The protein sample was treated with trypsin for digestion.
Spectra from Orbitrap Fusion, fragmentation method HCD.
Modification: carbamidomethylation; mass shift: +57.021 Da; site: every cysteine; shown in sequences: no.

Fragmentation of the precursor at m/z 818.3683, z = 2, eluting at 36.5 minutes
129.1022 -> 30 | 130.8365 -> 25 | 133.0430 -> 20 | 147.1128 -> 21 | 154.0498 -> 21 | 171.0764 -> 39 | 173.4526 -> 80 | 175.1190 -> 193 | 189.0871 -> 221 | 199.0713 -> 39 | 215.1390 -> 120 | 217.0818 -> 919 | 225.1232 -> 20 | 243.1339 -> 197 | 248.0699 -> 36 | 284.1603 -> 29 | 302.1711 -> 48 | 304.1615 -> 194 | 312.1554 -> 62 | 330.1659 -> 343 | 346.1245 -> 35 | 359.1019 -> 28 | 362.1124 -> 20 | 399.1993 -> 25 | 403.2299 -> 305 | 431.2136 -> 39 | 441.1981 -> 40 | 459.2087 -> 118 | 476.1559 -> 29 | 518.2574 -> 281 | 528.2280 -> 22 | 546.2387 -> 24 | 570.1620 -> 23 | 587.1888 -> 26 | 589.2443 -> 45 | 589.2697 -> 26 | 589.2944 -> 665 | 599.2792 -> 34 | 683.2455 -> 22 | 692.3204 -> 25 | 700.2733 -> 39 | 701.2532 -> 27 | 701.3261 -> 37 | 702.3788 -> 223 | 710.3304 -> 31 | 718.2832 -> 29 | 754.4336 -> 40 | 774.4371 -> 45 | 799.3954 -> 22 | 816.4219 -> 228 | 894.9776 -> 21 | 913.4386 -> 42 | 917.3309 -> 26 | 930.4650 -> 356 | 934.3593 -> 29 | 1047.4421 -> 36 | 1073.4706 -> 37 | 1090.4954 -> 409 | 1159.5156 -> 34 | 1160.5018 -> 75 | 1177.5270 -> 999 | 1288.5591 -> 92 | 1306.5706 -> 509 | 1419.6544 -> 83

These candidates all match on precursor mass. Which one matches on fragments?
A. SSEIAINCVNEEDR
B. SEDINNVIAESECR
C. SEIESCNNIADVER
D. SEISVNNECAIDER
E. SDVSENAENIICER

C fits best. Match counts for b and y ions: 1 for A, 4 for B, 20 for C, 7 for D and 2 for E.

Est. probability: 0.99
Fragment ions:
- 1177.5270: y10
- 217.0818: b2
- 589.2944: y5
- 1306.5706: y11
- 1090.4954: y9
- 930.4650: y8
- 330.1659: b3
- 403.2299: y3
- 518.2574: y4
- 816.4219: y7
- 702.3788: y6
- 189.0871: a2
- 243.1339: internal EI
- 304.1615: y2
- 175.1190: y1
- 215.1390: internal EI-CO
- 459.2087: b4
- 1288.5591: y11-H2O
- 1419.6544: y12
- 1160.5018: y10-NH3
- 312.1554: b3-H2O
- 302.1711: a3
- 913.4386: y8-NH3
- 441.1981: b4-H2O
- 199.0713: b2-H2O
- 431.2136: a4
- 701.3261: y12-H2O++
- 1073.4706: y9-NH3
- 248.0699: internal SC
- 1047.4421: b9
- 1159.5156: y10-H2O
- 710.3304: y12++
- 476.1559: internal SCNN
- 934.3593: b8
- 589.2697: y10++
- 917.3309: b8-NH3
- 546.2387: b5
- 799.3954: y7-NH3
- 528.2280: b5-H2O
- 225.1232: internal EI-H2O
- 362.1124: internal SCN
- 133.0430: immonium C(cam)